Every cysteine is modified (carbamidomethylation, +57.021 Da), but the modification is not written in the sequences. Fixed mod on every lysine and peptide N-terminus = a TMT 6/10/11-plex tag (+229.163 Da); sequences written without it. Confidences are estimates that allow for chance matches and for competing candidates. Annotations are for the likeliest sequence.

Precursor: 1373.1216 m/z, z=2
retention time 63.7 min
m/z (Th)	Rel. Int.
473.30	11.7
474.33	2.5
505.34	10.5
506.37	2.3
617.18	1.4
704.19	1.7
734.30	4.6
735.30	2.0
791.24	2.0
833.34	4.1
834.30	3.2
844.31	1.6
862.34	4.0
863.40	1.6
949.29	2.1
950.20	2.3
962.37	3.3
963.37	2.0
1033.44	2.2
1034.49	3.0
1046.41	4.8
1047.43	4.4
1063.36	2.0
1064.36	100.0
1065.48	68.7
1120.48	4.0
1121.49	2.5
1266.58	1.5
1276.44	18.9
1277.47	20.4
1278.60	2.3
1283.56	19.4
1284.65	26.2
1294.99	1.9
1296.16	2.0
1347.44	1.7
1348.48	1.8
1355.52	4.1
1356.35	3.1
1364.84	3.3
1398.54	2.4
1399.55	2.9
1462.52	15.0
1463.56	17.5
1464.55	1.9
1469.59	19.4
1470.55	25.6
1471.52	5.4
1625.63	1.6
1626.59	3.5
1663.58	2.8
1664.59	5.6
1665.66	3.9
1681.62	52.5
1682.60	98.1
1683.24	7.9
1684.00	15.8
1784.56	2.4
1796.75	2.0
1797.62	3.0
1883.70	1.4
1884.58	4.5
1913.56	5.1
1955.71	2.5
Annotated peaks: 505.34 is y2 +EK, 734.30 is y4 +ND, 833.34 is y5 +V, 962.37 is y6 +E, 1033.44 is y7 +A, 1120.48 is y8 +S, 1283.56 is y9 +Y, 1398.54 is y10 +D, 1469.59 is y11 +A, 1681.62 is y13 +PD, 1796.75 is y14 +D, 1883.70 is y15 +S, 473.30 is b2 +QD, 617.18 is b4 +GS, 791.24 is b6 +SS, 862.34 is b7 +A, 949.29 is b8 +S, 1064.36 is b9 +D, 1276.44 is b11 +PD, 1347.44 is b12 +A, 1462.52 is b13 +D, 1625.63 is b14 +Y, 1663.58 is y13-H2O, 1664.59 is y13-NH3, 844.31 is b7-H2O, 1046.41 is b9-H2O, 474.33 is b2 isotope, 506.37 is y2 isotope, 863.40 is b7 isotope, 963.37 is y6 isotope, 1065.48 is b9 isotope, 1121.49 is y8 isotope, 1665.66 is y13-NH3 isotope
Peptide candidates:
1) QDGSSSASDPDADYSAEVNDEK (prob. 99%)
Mods: only the fixed ones; Elemental formula: C106[13C]8H175N27[15N]2O49; Explained intensity: 58%; Cleavages seen: 15 of 21; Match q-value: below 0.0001; Source protein: Ankyrin-2 (Ank2, Q8C8R3); Taxon: Mus musculus; Order not shown by the fragments: Q1-D2, G3-S4, P10-D11, N19-D20, E21-K22

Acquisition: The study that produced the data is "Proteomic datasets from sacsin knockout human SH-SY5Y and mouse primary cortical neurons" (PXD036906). The sample was obtained from Mus musculus. Proteolysis: trypsin. Fragmentation method: CID. Fragment m/z values are accurate only to about 0.5.